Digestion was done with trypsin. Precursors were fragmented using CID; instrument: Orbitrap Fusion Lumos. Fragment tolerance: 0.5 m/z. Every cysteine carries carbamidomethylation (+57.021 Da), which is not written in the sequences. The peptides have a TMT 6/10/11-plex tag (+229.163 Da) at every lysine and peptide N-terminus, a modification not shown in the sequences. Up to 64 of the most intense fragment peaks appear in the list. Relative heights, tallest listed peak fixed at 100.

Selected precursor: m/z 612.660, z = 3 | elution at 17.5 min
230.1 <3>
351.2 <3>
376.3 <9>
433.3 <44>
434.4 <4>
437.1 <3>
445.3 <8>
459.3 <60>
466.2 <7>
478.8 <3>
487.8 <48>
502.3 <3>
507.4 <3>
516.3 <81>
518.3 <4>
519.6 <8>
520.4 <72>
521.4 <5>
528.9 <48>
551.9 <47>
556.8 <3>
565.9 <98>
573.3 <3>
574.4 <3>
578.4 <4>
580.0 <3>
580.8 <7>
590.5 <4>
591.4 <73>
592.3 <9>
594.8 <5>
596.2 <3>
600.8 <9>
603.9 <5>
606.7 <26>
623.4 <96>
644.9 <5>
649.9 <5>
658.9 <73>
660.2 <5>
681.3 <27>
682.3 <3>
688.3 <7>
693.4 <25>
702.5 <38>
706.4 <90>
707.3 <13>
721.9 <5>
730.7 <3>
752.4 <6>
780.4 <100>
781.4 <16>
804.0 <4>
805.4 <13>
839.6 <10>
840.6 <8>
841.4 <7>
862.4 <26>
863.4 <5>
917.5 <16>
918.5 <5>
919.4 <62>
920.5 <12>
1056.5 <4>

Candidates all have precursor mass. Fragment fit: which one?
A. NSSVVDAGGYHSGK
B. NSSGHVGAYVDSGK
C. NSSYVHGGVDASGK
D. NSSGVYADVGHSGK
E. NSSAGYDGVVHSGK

C. Matched b and y fragment ions: 8 for A, 10 for B, 24 for C, 8 for D and 9 for E.

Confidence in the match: very strong
What each peak is: {"y1 +K": 376.3, "y2 +G": 433.3, "y3 +S": 520.4, "y4 +A": 591.4, "y5 +D": 706.4, "y6 +V": 805.4, "y7 +G": 862.4, "y8 +G": 919.4, "y9 +H": 1056.5, "y9++": 528.9, "y10++ +V": 578.4, "b3 +NSS": 518.3, "b4 +Y": 681.3, "b5 +V": 780.4, "b6 +H": 917.5, "b6++": 459.3, "b7++ +G": 487.8, "b8++ +G": 516.3, "b9++ +V": 565.9, "b10++ +D": 623.4, "b11++ +A": 658.9, "b12++ +S": 702.5, "y3-H2O": 502.3, "y4-H2O": 573.3, "y5-H2O": 688.3, "b12-H2O++": 693.4, "a5": 752.4, "p-H2O+++": 606.7, "y2 M+1": 434.4, "y3 M+1": 521.4, "y4 M+1": 592.3, "b4 M+1": 682.3, "y5 M+1": 707.3, "b5 M+1": 781.4, "y7 M+1": 863.4, "b6 M+1": 918.5, "y8 M+1": 920.5}